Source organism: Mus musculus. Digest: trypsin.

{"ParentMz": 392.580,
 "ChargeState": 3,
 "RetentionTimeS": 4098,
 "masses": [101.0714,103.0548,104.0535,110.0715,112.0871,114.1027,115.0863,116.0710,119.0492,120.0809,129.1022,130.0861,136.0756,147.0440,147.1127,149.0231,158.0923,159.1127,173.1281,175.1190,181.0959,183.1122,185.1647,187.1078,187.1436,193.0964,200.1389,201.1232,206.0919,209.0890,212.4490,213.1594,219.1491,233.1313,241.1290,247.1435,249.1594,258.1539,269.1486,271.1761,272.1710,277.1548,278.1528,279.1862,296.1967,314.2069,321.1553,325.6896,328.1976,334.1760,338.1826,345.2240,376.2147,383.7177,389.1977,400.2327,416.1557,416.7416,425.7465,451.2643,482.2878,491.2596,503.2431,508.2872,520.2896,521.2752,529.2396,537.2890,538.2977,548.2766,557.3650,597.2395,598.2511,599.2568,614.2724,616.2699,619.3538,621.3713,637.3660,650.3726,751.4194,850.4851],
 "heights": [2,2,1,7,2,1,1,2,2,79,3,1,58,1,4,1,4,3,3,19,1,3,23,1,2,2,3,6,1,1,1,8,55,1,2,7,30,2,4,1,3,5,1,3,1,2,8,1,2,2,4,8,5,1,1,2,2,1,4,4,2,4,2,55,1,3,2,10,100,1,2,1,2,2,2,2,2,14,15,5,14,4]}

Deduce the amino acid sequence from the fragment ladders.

Taking the precursor at m/z 392.580 with its charge of 3+, we get a neutral mass of 1174.718 Da.

y series, reading in from the C-terminus, initial value water plus a proton (19.018):
y1 175.1190: +156.1012 = R
y2 272.1710: +97.0520 = P
y3 400.2327: +128.0617 = Q
y4 537.2890: +137.0563 = H
y5 650.3726: +113.0836 = L/I
y6 751.4194: +101.0468 = T
y7 850.4851: +99.0657 = V
Step from the last y ion to MH+: 325.24 = residues not identified by this step

Sequence with mass gaps: {325.24}VTLHQPR. Any L could be I.

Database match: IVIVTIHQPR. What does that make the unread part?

IVI weighs 325.237, for the gap of 325.24.
The whole peptide comes to 1174.719 Da, against 1174.718 measured.

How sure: near certain, 99%
Fragment annotation: Q immonium = 101.0714, H immonium = 110.0715, R-NH3 immonium = 112.0871, y_1-NH3 = 158.0923, y_1 = 175.1190, a_2 = 185.1647, b_2 = 213.1594, y_4^2+ = 269.1486, y_2 = 272.1710, y_5^2+ = 325.6896, y_6^2+ = 376.2147, y_3 = 400.2327, y_7-H2O^2+ = 416.7416, y_7^2+ = 425.7465, y_8^2+ = 482.2878, y_4 = 537.2890, y_5 = 650.3726, y_6 = 751.4194, y_7 = 850.4851